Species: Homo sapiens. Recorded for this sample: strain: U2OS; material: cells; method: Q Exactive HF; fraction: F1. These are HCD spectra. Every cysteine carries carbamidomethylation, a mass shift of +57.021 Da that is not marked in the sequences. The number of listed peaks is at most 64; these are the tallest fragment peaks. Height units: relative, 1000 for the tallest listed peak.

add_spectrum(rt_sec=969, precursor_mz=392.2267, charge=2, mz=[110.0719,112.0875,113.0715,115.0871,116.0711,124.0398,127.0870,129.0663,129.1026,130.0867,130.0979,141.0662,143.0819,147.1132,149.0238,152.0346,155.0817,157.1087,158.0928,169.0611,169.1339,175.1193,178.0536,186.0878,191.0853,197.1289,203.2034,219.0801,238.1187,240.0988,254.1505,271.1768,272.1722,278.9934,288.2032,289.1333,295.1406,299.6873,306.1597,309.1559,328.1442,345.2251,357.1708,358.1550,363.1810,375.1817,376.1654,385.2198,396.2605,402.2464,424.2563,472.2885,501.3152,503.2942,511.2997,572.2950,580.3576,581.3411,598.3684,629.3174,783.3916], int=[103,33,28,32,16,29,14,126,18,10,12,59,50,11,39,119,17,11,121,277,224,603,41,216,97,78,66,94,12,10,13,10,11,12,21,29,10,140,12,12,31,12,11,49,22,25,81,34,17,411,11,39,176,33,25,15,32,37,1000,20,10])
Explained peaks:
ion	m/z
y1	175.1193
y2	288.2032
y3	345.2251
y4	402.2464
y5	501.3152
y6	598.3684
y6^2+	299.6873
b2	186.0878
y1-H2O	157.1087
y2-NH3	271.1768
y4-NH3	385.2198
y6-NH3	581.3411
b2-NH3	169.0611
a2	158.0928
PV-CO internal	169.1339
PV internal	197.1289
PVG internal	254.1505
PVGGL internal	424.2563
R-NH3 immonium	112.0875
What it could be:
#1 GQPVGGLR (confident, 99%)
Modified residues: none; Elemental formula: C33H58N12O10; Monoisotopic mass: 782.4399 Da; Precursor error: -1.3 ppm; Cleavages seen: 6 of 7; Neutral mass: 782.439 Da